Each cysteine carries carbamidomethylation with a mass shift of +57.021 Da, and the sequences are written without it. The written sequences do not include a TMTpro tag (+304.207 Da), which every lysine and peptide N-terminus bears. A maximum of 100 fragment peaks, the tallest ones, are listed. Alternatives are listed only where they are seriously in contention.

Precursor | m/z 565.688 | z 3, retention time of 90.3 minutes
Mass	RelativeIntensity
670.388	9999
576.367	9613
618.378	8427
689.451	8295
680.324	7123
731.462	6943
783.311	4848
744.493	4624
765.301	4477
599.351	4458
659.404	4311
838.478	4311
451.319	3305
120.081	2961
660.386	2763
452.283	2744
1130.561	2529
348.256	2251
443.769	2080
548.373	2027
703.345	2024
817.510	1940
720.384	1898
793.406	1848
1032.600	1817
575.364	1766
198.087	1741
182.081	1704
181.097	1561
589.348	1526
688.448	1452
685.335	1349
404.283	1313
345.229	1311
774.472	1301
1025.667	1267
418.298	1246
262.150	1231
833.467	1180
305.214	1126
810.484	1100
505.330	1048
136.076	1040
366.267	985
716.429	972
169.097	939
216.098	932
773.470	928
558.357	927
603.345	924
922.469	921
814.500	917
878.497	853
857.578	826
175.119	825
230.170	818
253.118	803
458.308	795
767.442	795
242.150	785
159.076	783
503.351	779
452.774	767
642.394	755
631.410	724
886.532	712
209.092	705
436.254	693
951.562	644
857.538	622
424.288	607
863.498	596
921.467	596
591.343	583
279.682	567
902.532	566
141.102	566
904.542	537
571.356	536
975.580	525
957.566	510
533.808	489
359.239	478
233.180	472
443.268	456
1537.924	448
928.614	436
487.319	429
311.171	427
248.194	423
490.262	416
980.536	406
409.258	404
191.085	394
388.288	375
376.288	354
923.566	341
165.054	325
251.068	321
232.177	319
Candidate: FFAPAILT(-h2o)PK (0.90)
Modified residues: dehydration on T8
Monoisotopic mass: 1694.0416 Da
Intensity explained: 26%
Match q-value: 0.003
Species: Rattus norvegicus
Observed mass: 1694.042 Da
Fragment assignments: 670.388 -> b3, 744.493 -> y4, 599.351 -> b2, 838.478 -> b5, 451.319 -> y1, 120.081 -> imm F, 452.283 -> b1, 548.373 -> y2, 1025.667 -> y7, 305.214 -> cleaved tag, 810.484 -> a5, 857.578 -> y5, 767.442 -> b4, 642.394 -> a3, 631.410 -> y3, 951.562 -> b6, 424.288 -> a1, 571.356 -> a2, 928.614 -> y6, 923.566 -> a6

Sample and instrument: Source species: Rattus norvegicus. Proteolytic enzyme: trypsin. Which instrument? Q Exactive HF.